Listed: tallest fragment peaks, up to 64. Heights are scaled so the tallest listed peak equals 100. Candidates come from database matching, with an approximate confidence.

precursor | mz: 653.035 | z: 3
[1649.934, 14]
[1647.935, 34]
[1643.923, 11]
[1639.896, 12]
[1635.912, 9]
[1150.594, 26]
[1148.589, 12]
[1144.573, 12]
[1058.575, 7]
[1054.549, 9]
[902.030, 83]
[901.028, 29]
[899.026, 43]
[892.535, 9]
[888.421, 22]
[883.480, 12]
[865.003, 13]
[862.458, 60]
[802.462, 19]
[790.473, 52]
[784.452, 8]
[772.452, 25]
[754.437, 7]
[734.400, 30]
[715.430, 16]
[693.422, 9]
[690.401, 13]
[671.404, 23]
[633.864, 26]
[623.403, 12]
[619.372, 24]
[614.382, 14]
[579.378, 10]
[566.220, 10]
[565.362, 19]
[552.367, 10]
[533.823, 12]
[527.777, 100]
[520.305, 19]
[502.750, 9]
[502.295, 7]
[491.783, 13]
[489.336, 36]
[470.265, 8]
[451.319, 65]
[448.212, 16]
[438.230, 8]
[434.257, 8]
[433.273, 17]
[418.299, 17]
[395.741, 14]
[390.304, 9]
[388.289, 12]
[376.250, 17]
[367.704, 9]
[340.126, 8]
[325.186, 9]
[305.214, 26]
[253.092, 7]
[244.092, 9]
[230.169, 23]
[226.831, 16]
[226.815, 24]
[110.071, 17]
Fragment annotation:
451.319  y1 +K(+304.21)
565.362  y2 +N
693.422  y3 +Q
790.473  y4 +P
395.741  y4++
376.250  b1 +(+304.21)-A
489.336  b2 +L
715.430  b4 +PE
802.462  b5 +S
470.265  b6++ +H
1054.549  b7 +D
527.777  b7++
784.452  b5-H2O
340.126  int. SHD
566.220  int. PESHD
110.071  H immonium
305.214  tag ion
Interpretation: (+304.21)-ALPESHDIPQNK(+304.21) (prob. 0.99)
Modified residues: a TMTpro tag on the N-terminus and a TMTpro tag on K12
Matched intensity: 34%
Order taken from the database: P3-E4

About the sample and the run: Digestion protease: trypsin. MS used: Orbitrap Fusion Lumos.